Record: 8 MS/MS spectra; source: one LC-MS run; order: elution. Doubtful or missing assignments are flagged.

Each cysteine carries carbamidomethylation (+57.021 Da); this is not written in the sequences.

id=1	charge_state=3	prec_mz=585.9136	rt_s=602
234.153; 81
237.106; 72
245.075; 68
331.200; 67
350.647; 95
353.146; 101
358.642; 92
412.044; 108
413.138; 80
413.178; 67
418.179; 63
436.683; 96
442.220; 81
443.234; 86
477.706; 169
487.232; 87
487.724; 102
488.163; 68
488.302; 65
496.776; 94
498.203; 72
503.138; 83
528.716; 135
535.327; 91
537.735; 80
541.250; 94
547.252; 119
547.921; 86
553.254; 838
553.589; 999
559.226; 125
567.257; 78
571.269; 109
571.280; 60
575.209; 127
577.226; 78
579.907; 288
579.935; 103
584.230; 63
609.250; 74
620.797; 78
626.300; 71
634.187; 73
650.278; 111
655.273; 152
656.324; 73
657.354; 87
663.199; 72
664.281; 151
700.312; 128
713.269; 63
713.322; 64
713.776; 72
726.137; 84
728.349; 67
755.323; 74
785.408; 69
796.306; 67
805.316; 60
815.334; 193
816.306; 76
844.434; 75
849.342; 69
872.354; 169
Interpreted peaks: 331.200 is y3+, 498.203 is y4+, 626.300 is y5+, 245.075 is b2+, 575.209 is b6+, 713.269 is b13++, 805.316 is b15++, 664.281 is b13-H3PO4++, 796.306 is b15-H2O++, 553.254 is precursor-H3PO4+++, 579.907 is precursor-H2O+++, 553.589 is precursor-H3PO4+++ isotope, 713.776 is b13++ isotope
Possible identities:
* EDSGDAEAHAFKS(+79.97)PSK | 85%
Modifications: phosphorylation on S13; Monoisotopic mass: 1754.7149 Da; Backbone bonds with an ion: 6 of 15; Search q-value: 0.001; Protein: Bromodomain-containing protein 7 (BRD7, Q9NPI1); Observed mass: 1754.719 Da

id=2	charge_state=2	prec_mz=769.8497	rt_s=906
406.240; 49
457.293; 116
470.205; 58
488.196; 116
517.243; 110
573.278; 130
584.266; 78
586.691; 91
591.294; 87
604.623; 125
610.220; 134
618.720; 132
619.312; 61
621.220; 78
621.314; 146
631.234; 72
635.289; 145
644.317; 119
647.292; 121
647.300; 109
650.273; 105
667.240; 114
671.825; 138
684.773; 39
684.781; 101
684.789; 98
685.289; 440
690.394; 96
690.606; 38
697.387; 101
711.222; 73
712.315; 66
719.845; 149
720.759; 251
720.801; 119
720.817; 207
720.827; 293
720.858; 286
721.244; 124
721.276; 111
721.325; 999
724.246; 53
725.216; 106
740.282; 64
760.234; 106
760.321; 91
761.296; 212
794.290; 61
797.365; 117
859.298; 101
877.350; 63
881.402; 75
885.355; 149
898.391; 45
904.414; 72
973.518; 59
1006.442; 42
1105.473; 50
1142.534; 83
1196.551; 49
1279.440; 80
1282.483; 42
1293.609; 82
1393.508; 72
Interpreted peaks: 898.391 is y9+, 1196.551 is y13+, 1293.609 is y14+, 647.292 is y14++, 584.266 is b7+, 712.315 is b9+, 720.858 is precursor-H3PO4++
Possible identities:
* TGSPGSPGAGGVQS(+79.97)TAK | 55%
* TGSPGSPGAGGVQST(+79.97)AK | 25%
* TGSPGS(+79.97)PGAGGVQSTAK | 10%
Localization is not certain.
Protein: Cytoplasmic dynein 1 light intermediate chain 2 (DYNC1LI2, O43237); Observed mass: 1537.685 Da

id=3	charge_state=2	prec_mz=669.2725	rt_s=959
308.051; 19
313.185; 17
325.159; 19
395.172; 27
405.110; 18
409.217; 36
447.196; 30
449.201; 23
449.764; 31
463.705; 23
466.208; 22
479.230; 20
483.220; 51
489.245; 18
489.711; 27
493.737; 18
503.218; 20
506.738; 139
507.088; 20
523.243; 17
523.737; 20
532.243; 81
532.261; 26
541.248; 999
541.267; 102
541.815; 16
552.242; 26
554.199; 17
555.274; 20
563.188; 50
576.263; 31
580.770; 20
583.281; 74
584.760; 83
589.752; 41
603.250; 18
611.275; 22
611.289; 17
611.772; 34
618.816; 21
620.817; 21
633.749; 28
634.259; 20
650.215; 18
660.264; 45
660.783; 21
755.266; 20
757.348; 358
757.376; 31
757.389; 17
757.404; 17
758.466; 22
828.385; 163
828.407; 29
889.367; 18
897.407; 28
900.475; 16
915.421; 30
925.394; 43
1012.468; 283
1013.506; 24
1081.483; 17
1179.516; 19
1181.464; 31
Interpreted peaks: 409.217 is y3+, 583.281 is y5+, 757.348 is y7+, 828.385 is y8+, 915.421 is y9+, 1012.468 is y10+, 506.738 is y10++, 633.749 is y12++, 755.266 is b8+, 479.230 is y4-NH3+, 897.407 is y9-H2O+, 449.201 is y9-H2O++, 1081.483 is y11-H3PO4+, 541.248 is y11-H3PO4++, 584.760 is y12-H3PO4++, 405.110 is b4-H2O+, 483.220 is b6-H3PO4+, 563.188 is b6-H2O+, 650.215 is b7-H2O+, 660.264 is precursor-H2O++
Possible identities:
* ASS(+79.97)PSASSSSSFR | 98%
Modifications: phosphorylation on S3; Monoisotopic mass: 1336.5296 Da; Backbone bonds with an ion: 7 of 12; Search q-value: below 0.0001; Protein: Zinc finger CCCH domain-containing protein 3 (ZC3H3, Q8IXZ2); Observed mass: 1336.530 Da

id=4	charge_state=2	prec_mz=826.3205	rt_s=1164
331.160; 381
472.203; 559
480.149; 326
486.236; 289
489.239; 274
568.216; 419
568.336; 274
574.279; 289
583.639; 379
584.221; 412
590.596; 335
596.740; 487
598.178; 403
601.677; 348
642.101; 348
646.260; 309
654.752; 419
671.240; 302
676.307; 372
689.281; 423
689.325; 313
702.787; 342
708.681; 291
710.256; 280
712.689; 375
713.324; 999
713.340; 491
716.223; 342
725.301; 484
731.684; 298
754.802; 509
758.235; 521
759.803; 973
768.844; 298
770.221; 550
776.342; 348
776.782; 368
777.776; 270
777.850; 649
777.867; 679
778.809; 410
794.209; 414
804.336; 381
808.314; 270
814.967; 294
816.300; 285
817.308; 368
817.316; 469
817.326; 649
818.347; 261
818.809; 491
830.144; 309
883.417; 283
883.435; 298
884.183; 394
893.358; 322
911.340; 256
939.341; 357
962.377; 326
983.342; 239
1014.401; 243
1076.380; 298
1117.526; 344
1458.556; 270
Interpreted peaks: 489.239 is y5+, 713.324 is y7+, 883.435 is y9+, 939.341 is b8+, 1076.380 is b9+, 702.787 is b13++, 759.803 is b14++, 472.203 is y5-NH3+, 911.340 is a8+, 817.316 is precursor-H2O++
Possible identities:
* HGSY(+79.97)EDAVHSGALND | 50%
* HGS(+79.97)YEDAVHSGALND | 35%
Localization is not certain.
Protein: T-complex protein 1 subunit alpha (TCP1, P17987); Observed mass: 1650.626 Da

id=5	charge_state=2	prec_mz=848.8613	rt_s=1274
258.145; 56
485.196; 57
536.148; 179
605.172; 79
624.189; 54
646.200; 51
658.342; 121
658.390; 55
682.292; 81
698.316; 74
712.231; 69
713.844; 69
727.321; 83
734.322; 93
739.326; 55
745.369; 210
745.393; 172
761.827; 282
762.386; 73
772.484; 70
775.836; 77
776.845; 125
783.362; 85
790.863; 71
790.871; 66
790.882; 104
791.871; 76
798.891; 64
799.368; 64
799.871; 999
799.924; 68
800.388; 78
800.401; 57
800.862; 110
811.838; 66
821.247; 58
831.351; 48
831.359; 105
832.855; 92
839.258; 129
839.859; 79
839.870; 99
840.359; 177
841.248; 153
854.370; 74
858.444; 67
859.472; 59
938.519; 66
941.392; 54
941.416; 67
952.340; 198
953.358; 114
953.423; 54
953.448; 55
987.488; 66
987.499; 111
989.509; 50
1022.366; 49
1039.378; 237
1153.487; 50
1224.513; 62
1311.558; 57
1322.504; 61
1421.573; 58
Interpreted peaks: 658.342 is y6+, 745.369 is y7+, 858.444 is y8+, 987.499 is y9+, 761.827 is y14++, 536.148 is b5+, 839.258 is b8+, 952.340 is b9+, 1039.378 is b10+, 1322.504 is b13+, 1421.573 is b14+, 258.145 is y2-H2O+, 1311.558 is y12-NH3+, 605.172 is b6-H2O+, 821.247 is b8-H2O+, 854.370 is b9-H3PO4+, 941.392 is b10-H3PO4+, 1153.487 is b12-H3PO4+, 1224.513 is b13-H3PO4+, 799.871 is precursor-H3PO4++, 839.859 is precursor-H2O++, 840.359 is precursor-NH3++
Possible identities:
* SSGHS(+79.97)SSELSPDAVEK | 75%
* SS(+79.97)GHSSSELSPDAVEK | 10%
* SSGHSS(+79.97)SELSPDAVEK | 10%
Localization is not certain.
Protein: Serine/arginine repetitive matrix protein 2 (SRRM2, Q9UQ35); Observed mass: 1695.708 Da

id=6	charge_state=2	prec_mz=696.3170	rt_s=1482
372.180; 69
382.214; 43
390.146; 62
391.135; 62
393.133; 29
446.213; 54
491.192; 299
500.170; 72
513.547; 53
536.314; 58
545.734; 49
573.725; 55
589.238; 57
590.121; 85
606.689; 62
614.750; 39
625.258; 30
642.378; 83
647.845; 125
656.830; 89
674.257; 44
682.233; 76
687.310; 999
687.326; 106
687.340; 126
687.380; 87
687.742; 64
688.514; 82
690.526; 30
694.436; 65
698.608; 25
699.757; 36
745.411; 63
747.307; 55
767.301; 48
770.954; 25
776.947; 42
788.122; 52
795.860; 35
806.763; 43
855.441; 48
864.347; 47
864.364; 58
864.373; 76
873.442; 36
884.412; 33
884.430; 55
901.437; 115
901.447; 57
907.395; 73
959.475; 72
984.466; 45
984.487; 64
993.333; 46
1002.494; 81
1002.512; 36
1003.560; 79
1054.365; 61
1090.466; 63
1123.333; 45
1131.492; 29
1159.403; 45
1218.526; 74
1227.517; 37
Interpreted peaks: 390.146 is y2+, 491.192 is y3+, 767.301 is y5+, 864.347 is y6+, 372.180 is b3+, 901.437 is b7+, 1002.494 is b8+, 1131.492 is y8-H2O+, 884.412 is b7-NH3+, 984.487 is b8-H2O+, 1227.517 is b9-H2O+, 614.750 is b9-NH3++, 687.310 is precursor-H2O++
Possible identities:
* EIERPFETY(+79.97)K | 99%
Modifications: phosphorylation on Y9; Monoisotopic mass: 1390.6170 Da; Backbone bonds with an ion: 5 of 9; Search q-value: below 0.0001; Protein: Proliferation marker protein Ki-67 (MKI67, P46013); Observed mass: 1390.619 Da

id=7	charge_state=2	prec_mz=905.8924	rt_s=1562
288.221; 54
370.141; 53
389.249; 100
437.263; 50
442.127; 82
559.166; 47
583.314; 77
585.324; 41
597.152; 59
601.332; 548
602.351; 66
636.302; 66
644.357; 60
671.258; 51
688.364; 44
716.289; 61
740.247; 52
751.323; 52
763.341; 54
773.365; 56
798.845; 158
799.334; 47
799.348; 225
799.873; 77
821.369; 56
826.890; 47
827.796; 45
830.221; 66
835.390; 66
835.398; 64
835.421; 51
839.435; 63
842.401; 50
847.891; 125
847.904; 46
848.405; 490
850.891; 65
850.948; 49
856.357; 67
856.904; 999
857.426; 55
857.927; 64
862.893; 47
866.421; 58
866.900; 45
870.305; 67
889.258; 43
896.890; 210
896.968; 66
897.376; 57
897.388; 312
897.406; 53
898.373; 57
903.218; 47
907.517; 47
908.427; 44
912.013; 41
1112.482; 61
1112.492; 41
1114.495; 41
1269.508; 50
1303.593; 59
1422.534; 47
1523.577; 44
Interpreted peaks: 389.249 is y3+, 601.332 is y5+, 798.845 is y12++, 856.357 is y13++, 1422.534 is b11+, 1523.577 is b12+, 583.314 is y5-H2O+, 1112.482 is b9-H3PO4+, 856.904 is precursor-H3PO4++, 896.890 is precursor-H2O++, 897.376 is precursor-NH3++, 799.348 is y12++ isotope, 897.388 is precursor-H2O++ isotope
Possible identities:
* VDNLTY(+79.97)RTS(+79.97)PDTLR | 40%
* VDNLT(+79.97)Y(+79.97)RTSPDTLR | 15%
* VDNLTY(+79.97)RT(+79.97)SPDTLR | 10%
* VDNLT(+79.97)YRTS(+79.97)PDTLR | 10%
Localization is not certain.
Observed mass: 1809.770 Da

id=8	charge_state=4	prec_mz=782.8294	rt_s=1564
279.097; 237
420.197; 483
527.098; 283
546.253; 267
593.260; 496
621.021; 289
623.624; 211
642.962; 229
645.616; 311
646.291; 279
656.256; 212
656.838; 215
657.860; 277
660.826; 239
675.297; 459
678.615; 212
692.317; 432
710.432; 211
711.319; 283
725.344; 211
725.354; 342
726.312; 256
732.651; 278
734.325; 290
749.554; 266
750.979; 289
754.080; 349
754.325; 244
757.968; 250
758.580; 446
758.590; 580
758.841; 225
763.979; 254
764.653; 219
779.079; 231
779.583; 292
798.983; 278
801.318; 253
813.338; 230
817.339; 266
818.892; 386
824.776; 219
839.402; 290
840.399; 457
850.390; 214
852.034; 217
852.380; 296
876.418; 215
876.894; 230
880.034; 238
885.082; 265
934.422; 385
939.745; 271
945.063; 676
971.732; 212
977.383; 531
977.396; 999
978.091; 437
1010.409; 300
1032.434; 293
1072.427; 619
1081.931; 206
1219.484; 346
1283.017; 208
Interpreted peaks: 660.826 is y12++, 725.354 is y13++, 763.979 is y20+++, 1283.017 is y22++, 977.396 is y25+++, 1010.409 is y26+++, 692.317 is b6+, 839.402 is b7+, 1032.434 is y19-H3PO4++, 1072.427 is y19-H2O++, 546.253 is b5-H2O+, 675.297 is b6-NH3+, 527.098 is internal-ES(+79.97)DD
Possible identities:
* VVDYSQFQES(+79.97)DDADEDYGRDSGPPTKK | 85%
Modifications: phosphorylation on S10; Monoisotopic mass: 3127.2932 Da; Backbone bonds with an ion: 7 of 26; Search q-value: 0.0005; Protein: Nuclear ubiquitous casein and cyclin-dependent kinase substrate 1 (NUCKS1, Q9H1E3); Observed mass: 3127.288 Da

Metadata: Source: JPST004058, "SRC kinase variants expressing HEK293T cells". Organism(s): Homo sapiens. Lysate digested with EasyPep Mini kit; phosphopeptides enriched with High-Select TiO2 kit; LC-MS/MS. Sample details: strain: HEK293T; material: cell lysate; extract: TiO2 phosphopeptide enrichment. The proteins were cleaved with trypsin.